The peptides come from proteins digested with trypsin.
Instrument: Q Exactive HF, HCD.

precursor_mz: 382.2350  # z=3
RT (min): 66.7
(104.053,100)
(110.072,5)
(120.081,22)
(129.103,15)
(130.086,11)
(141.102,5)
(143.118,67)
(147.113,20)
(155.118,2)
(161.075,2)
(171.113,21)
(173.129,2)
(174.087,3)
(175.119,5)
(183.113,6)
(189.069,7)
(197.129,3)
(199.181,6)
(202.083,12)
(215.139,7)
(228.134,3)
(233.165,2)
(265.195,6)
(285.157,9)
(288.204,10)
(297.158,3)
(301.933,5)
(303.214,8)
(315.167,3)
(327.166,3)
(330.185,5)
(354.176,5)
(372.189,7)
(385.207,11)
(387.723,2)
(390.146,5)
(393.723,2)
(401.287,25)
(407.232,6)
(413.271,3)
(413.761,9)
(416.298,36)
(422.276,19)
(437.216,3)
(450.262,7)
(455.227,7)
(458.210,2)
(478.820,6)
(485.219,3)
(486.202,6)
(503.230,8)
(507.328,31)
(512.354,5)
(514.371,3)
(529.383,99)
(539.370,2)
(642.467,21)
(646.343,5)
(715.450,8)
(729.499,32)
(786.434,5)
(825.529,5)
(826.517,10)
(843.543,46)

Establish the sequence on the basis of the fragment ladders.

A neutral mass of 1143.683 Da follows from the precursor at m/z 382.2350 with charge 3+.

From the C-terminus, the y series, with water plus one proton (19.018) as its origin:
y1 147.113: +128.095 = K
y2 303.214: +156.101 = R
y3 416.298: +113.084 = L/I
y4 529.383: +113.085 = L/I
y5 642.467: +113.084 = L/I
y6 729.499: +87.032 = S
y7 843.543: +114.044 = N
Difference between MH+ and the last y ion: 301.15 = an unread stretch

b-ion ladder, read starting at the N-terminus, from a single proton (1.007):
b2 189.069: +188.062 = a gap that could be G + M, or S + T
b(n) 503.230: +314.161 = a gap that could be K + W

Joining the ladders at b 189.069 and y 843.543: 113.09 = L/I

Combined: (188.062 Da)LNSLLLRK. These steps give only the mass of each gap. Mass does not tell L from I, so L stands for either.

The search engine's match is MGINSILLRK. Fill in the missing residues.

MG accounts for the 188.062 gap (calc. 188.062).
Its calculated mass is 1143.680 Da, and the precursor gives 1143.683.

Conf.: 0.99
Fragment ions:
147.113,y1
303.214,y2
416.298,y3
529.383,y4
265.195,y4++
642.467,y5
729.499,y6
843.543,y7
422.276,y7++
478.820,y8++
507.328,y9++
189.069,b2
503.230,b5
129.103,y1-H2O
130.086,y1-NH3
512.354,y4-NH3
825.529,y7-H2O
826.517,y7-NH3
413.271,y7-H2O++
413.761,y7-NH3++
485.219,b5-H2O
486.202,b5-NH3
161.075,a2
143.118,internal GI-CO
171.113,internal GI
174.087,internal NS-CO
202.083,internal NS
228.134,internal IN
285.157,internal GIN
297.158,internal INS-H2O
315.167,internal INS
372.189,internal GINS
104.053,immonium M